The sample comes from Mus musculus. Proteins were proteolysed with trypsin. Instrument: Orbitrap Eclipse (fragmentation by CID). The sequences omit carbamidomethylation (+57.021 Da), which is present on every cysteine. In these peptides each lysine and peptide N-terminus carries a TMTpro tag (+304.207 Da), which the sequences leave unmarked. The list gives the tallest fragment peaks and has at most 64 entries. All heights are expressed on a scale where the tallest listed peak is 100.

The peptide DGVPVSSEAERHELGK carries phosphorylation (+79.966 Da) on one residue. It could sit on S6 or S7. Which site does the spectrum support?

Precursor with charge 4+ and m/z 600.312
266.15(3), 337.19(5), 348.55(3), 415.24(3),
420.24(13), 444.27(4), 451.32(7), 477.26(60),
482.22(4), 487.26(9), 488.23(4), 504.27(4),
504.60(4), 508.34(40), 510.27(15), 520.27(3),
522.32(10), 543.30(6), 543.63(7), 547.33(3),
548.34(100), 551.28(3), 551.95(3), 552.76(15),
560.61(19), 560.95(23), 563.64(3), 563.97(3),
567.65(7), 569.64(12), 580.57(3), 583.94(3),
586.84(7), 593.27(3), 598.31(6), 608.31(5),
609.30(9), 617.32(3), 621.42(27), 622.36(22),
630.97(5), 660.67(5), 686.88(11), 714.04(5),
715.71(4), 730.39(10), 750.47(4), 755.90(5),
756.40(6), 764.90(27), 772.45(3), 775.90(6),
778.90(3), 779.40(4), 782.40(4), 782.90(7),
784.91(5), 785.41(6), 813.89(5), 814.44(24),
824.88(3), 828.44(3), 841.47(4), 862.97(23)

Checked against y10^3 at 487.26 and y10^2 at 730.39: S6 fits, no fit for S7. The site is S6: DGVPVS(ph)SEAERHELGK.

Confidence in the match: 85%
Runners-up: DGVPVSS(ph)EAERHELGK 15%
Fragment matches, taking the likeliest candidate: 348.55: y6^3; 415.24: y8^3; 420.24: b1; 444.27: y5^2; 451.32: y1; 477.26: b2; 487.26: y10^3; 508.34: y2; 522.32: y6^2; 548.34: a3; 586.84: y7^2; 593.27: b13^3; 608.31: y13^3; 621.42: y3; 622.36: y8^2; 630.97: b14^3; 686.88: y9^2; 730.39: y10^2; 750.47: y4; 764.90: y11-H3PO4^2; 772.45: b5; 775.90: b12-H3PO4^2; 813.89: y11^2; 814.44: y12-H3PO4^2; 824.88: b12^2; 841.47: b6-H3PO4; 862.97: y13-H3PO4^2